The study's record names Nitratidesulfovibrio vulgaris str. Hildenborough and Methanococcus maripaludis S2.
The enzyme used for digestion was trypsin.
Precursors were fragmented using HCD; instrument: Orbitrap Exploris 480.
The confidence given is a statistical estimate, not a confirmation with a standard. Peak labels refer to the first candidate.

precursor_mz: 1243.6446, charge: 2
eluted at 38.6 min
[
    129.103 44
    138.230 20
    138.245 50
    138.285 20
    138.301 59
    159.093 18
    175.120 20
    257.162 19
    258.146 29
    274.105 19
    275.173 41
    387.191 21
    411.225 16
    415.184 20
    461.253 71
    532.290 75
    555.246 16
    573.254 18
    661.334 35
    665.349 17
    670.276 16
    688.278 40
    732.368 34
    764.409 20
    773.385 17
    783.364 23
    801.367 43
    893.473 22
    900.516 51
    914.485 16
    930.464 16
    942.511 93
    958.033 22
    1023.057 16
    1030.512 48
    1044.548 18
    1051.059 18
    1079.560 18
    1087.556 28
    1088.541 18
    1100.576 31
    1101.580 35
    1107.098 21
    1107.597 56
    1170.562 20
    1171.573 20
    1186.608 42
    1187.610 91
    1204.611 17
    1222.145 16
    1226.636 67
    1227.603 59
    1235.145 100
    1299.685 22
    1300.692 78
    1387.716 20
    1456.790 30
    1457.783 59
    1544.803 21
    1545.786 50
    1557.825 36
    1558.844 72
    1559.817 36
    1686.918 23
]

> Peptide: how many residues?
24 residues.

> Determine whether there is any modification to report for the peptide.
Modifications to report: none.

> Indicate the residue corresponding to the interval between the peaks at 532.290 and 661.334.
Gap 129.044: glutamate (E), residue mass 129.043.

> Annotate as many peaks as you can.
1235.145 [parent-NH3++], 942.511 [y8], 1187.610 [y11], 1300.692 [y12], 532.290 [y4], 461.253 [y3], 1030.512 [b10], 129.103 [y1-H2O], 801.367 [b8], 1186.608 [b12], 275.173 [y2], 688.278 [b7], 1557.825 [y15], 1101.580 [y10 isotope], 661.334 [y5], 732.368 [y6], 1100.576 [y10], 1456.790 [y14], 258.146 [y2-NH3], 783.364 [b8-H2O], 1299.685 [b13], 387.191 [b4], 1544.803 [b16], 1107.098 [y21++], 415.184 [int(DLGE)], 257.162 [y2-H2O], 274.105 [b3], 573.254 [b6], 159.093 [immonium W], 555.246 [b6-H2O], 411.225 [int(PLAE)], 670.276 [b7-H2O]

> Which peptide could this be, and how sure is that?
GTDLGEDLKTGVLSGTPLAEAWQK
Probability correct: 99%